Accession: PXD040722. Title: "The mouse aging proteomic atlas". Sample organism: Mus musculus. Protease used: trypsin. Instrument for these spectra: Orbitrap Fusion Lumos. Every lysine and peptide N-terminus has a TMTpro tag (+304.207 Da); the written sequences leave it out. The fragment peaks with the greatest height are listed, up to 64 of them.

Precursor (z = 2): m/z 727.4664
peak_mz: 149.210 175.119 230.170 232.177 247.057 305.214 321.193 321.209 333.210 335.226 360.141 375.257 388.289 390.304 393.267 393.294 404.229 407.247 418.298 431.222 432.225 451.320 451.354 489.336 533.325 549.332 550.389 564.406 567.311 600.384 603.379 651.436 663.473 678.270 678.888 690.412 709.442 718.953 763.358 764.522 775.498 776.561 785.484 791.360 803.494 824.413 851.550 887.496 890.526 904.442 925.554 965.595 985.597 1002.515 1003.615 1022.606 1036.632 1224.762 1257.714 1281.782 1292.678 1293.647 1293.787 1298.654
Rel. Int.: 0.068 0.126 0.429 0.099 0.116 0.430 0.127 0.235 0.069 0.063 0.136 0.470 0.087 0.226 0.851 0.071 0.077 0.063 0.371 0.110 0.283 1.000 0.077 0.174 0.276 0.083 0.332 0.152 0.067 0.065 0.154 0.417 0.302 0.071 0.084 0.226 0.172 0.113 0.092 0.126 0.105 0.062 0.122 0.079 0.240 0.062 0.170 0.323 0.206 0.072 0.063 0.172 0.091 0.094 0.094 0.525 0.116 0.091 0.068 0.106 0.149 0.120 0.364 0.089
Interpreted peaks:
451.320  y1 +K
564.406  y2 +L
651.436  y3 +S
764.522  y4 +I
851.550  y5 +S
965.595  y6 +N
1036.632  y7 +A
418.298  b1 +L
489.336  b2 +A
603.379  b3 +N
690.412  b4 +S
803.494  b5 +I
890.526  b6 +S
1003.615  b7 +L
785.484  b5-H2O
985.597  b7-H2O
390.304  a1
775.498  a5
718.953  precursor-NH3²⁺
305.214  tag ion
Candidate: LANSISLK
How sure: very strong, 99%
Chemical formula: C53[13C]14H118N12[15N]4O18; Theoretical neutral mass: 1452.9161 Da; Precursor mass error: +1.5 ppm; Explained intensity: 39%; Organism: Mus musculus; Stretches of unproven order: none